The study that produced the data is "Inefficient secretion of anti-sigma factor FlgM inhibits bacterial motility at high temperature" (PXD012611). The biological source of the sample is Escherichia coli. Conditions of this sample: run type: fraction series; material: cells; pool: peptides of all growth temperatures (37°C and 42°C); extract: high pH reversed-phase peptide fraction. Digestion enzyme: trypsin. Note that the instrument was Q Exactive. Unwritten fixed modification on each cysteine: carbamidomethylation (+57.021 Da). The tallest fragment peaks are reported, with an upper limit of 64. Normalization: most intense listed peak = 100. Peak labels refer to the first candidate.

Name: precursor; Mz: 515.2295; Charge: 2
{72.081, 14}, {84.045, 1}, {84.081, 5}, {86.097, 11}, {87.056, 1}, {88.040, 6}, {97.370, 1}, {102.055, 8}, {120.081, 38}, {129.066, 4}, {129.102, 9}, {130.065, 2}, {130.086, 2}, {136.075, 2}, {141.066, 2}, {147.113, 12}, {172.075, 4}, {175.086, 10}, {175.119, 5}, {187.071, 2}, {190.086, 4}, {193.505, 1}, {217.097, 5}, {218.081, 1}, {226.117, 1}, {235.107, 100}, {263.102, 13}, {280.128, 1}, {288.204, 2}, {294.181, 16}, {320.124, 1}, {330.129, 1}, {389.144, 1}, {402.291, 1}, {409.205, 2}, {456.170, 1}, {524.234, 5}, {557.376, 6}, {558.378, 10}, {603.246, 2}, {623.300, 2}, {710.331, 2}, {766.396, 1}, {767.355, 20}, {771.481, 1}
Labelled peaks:
  147.113 y_1 +K
  294.181 y_2 +F
  409.205 y_3 +N(+0.98)
  524.234 y_4 +D
  623.300 y_5 +V
  710.331 y_6 +S
  767.355 y_7 +G
  263.102 b_2 +DF
  320.124 b_3 +G
  129.102 y_1-H2O
  130.086 y_1-NH3
  389.144 b_4-H2O
  88.040 a_1
  235.107 a_2
  330.129 int VDN(+0.98)
  72.081 immonium V
  84.081 immonium K-NH3
  120.081 immonium F
Top candidate: DFGSVDN(+0.98)FK 0.99
Chemical formula: C46H64N10O17 | Calculated monoisotopic mass: 1028.4451 Da | Share of listed intensity explained: 73% | From protein: Superoxide dismutase [Mn] (sodA, P66828) | Neutral mass: 1028.444 Da | Stretches of unproven order: D1-F2